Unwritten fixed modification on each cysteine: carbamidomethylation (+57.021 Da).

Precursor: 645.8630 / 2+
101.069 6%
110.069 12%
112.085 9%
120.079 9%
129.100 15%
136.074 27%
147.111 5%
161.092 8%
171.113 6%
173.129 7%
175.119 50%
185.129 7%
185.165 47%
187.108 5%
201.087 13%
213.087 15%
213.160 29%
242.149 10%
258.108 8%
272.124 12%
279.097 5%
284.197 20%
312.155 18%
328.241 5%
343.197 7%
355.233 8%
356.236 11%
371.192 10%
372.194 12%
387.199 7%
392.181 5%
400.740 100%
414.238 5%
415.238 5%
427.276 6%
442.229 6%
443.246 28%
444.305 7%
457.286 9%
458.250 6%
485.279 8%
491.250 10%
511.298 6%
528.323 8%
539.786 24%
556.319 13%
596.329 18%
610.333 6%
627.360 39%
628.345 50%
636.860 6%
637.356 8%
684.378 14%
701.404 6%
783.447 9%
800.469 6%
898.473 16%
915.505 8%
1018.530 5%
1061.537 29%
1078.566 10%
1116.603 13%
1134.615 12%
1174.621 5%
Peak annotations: y1 175.119, y3 444.305, y5 701.404, y6 800.469, y6++ 400.740, y7 915.505, y7++ 458.250, y8 1078.566, y8++ 539.786, y9++ 596.329, b2 213.160, b4 491.250, b9 1116.603, y3-NH3 427.276, y4-NH3 556.319, y5-NH3 684.378, y6-NH3 783.447, y7-NH3 898.473, y8-NH3 1061.537, y9-NH3 1174.621, a2 185.165, prec-H2O++ 636.860, int. QE 258.108, int. YD 279.097, int. QEL 371.192, int. LYD 392.181, imm(Q) 101.069, imm(Y) 136.074, prec-H2O++ isotope 637.356
Suggested sequence: VLYDVQELRR
How sure: 99%
Theoretical neutral mass: 1289.7092 Da
Precursor mass error: +1.8 ppm
Explained intensity: 55%
Backbone bonds with an ion: 7 of 9
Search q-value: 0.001
From protein: Annexin A4 (ANXA4, P09525)
Protein's organism: Homo sapiens
Observed mass: 1289.711 Da
Order taken from the database: Q6-E7, L8-R9

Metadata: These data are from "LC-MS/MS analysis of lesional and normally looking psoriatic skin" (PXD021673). The sample was sourced from Homo sapiens. Sample details: material: healthy skin; clinical group: healthy volunteer. Protein digestion was performed with trypsin. Setup: Q Exactive, HCD.